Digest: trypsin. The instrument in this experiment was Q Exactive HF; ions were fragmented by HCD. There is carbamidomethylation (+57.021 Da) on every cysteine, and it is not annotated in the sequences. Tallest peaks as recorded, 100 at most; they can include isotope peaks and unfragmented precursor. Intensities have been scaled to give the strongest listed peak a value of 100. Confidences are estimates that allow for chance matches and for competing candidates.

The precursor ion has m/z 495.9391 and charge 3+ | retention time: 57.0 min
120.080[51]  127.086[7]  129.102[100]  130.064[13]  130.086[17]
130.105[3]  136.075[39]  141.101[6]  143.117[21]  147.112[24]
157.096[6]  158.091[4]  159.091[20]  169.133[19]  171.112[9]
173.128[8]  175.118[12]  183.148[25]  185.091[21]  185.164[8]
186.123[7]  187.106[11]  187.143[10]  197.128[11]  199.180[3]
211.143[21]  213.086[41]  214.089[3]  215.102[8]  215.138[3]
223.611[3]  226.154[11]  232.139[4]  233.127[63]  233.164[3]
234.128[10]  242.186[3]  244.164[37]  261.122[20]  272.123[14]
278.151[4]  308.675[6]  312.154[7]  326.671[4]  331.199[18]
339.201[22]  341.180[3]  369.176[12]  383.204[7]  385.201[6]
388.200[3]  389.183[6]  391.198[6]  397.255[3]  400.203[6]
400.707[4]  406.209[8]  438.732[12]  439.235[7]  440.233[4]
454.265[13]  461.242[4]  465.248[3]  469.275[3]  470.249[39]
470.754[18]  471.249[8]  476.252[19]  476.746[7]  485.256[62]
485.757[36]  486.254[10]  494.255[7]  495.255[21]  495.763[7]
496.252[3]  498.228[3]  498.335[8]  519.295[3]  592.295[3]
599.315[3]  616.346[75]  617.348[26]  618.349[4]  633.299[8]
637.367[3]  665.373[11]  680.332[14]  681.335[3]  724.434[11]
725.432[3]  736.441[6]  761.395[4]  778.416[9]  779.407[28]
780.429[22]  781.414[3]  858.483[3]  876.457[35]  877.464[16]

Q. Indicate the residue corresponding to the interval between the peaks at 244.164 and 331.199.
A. It works out to 87.035, which fits serine (S) (residue mass 87.032).

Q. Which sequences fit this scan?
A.
1. PDVGLKPVWYSPK, near certain

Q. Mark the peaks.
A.
129.102  y1-H2O
130.086  y1-NH3
130.105  y1-H2O isotope
136.075  Y immonium
147.112  y1
157.096  y3-H2O 2+
159.091  W immonium
185.091  a2
213.086  b2
214.089  b2 isotope
226.154  y2-H2O
244.164  y2
272.123  internal-DVG
312.154  b3
331.199  y3
341.180  a4
369.176  b4
383.204  internal-PVW
438.732  y7 2+
439.235  y7 2+ isotope
476.252  y4-H2O
494.255  y4
633.299  internal-PVWYS
637.367  y11 2+
680.332  y5
681.335  y5 isotope
761.395  y6-H2O
779.407  y6
876.457  y7
877.464  y7 isotope

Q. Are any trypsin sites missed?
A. No site was missed.